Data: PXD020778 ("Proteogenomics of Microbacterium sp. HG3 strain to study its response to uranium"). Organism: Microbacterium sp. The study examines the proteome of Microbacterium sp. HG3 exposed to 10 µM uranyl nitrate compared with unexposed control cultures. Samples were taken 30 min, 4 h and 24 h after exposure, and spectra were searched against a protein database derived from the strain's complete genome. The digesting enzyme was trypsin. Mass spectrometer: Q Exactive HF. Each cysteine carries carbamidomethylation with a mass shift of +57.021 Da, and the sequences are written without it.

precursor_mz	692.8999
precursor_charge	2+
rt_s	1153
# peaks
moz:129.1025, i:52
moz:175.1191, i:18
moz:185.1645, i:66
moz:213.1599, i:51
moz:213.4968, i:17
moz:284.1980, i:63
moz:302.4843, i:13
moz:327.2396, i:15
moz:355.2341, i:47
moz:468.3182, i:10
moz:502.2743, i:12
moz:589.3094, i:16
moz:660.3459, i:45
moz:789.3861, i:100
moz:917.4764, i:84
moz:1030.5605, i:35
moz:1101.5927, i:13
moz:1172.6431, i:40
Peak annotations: {"y8": 789.39, "y9": 917.48, "a2": 185.16, "b3": 284.20, "b2": 213.16, "b4": 355.23, "y7": 660.35, "y12": 1172.64, "y10": 1030.56, "y1": 175.12, "y6": 589.31, "a4": 327.24, "y11": 1101.59, "y5": 502.27, "b5": 468.32}
Peptide matches:
* IVAALKEASGNGVR: 0.99
Modifications: none; Bonds covered: 9 of 13; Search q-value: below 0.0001; Order taken from the database: I1-V2, G10-V13